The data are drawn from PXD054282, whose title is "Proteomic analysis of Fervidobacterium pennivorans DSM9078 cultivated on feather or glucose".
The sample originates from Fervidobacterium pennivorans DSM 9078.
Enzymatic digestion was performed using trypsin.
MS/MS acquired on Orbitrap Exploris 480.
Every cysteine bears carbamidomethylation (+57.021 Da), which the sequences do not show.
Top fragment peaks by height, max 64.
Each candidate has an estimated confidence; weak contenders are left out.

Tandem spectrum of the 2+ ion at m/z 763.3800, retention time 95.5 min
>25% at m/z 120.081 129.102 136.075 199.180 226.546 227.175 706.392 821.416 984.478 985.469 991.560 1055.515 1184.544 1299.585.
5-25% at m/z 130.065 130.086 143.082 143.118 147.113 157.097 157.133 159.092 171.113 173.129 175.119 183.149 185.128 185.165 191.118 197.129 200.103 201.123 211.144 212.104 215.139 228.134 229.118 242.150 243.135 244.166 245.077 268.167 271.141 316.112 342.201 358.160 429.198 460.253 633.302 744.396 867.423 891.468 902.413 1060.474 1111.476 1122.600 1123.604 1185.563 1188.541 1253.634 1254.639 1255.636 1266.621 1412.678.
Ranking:
* LLDEAYDFVRDVA [99%]
Modified residues: none; Chemical formula: C69H104N16O23; Calculated monoisotopic mass: 1524.7460 Da; Explained intensity: 50%; Backbone bonds with an ion: 8 of 12; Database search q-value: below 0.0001; Protein match: Small ribosomal subunit protein uS2 (rpsB, H9UEI6); Residues the ladder does not order: F8-V9, R10-A13
Assignments: a2 = 199.180, y11 = 1299.585, immonium F = 120.081, y8 = 984.478, immonium Y = 136.075, b2 = 227.175, y9 = 1055.515, y7 = 821.416, y6 = 706.392, y10 = 1184.544, int DEA = 316.112, b3 = 342.201, int DE = 245.077, int LD-CO = 201.123, y4 = 460.253, int LD = 229.118, int LDE = 358.160, int LDEA = 429.198, y12 = 1412.678, y2-H2O = 171.113